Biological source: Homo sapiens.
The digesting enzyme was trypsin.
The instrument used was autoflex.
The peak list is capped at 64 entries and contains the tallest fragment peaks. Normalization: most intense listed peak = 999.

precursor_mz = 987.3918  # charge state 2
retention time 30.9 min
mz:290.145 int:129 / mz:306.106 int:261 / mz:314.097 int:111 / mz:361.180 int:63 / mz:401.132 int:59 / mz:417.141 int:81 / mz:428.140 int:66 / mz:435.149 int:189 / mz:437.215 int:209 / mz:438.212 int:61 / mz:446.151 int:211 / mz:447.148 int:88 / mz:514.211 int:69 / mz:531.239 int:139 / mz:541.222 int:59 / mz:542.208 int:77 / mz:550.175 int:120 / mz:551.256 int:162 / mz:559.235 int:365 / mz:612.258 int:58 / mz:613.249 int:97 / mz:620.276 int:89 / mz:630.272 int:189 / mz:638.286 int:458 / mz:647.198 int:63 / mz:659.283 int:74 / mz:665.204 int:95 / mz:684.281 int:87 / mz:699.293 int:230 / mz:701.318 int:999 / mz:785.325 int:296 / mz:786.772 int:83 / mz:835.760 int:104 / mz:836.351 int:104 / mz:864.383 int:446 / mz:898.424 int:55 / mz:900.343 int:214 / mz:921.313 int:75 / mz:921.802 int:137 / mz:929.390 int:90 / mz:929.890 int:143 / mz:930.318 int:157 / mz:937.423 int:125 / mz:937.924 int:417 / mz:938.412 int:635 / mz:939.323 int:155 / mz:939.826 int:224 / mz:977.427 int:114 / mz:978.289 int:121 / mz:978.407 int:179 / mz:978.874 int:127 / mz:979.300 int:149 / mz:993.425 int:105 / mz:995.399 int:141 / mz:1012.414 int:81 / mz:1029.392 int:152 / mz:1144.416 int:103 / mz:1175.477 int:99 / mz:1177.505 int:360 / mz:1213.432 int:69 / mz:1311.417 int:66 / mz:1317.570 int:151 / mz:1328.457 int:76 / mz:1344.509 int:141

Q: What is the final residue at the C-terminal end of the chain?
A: Arginine (R)

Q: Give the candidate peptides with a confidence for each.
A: DSENLAS(ph)PSEYPENGER 0.99

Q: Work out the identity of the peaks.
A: b(3)-H2O+ at 314.097, y(3)+ at 361.180, b(4)-H2O+ at 428.140, b(4)+ at 446.151, a(5)+ at 531.239, b(5)-H2O+ at 541.222, b(5)-NH3+ at 542.208, b(5)+ at 559.235, b(6)-H2O+ at 612.258, b(6)-NH3+ at 613.249, b(6)+ at 630.272, y(12)-H3PO4++ at 659.283, b(7)-H3PO4+ at 699.293, y(6)+ at 701.318, y(7)+ at 864.383, precursor-NH3++ at 978.874, y(8)+ at 993.425, b(10)-H3PO4+ at 1012.414, b(11)-H3PO4+ at 1175.477, y(10)+ at 1177.505, y(12)-H3PO4+ at 1317.570, y(11)+ at 1344.509

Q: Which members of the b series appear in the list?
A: b4, b5 and b6.

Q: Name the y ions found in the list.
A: y3, y6, y7, y8, y10 and y11.

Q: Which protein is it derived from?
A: Nuclear pore complex protein Nup98-Nup96 (NUP98, P52948), residues 617 to 633.

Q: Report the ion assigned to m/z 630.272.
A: The peak at m/z 630.272 is b(6)+: the first 6 residues (DSENLA), charge 1+.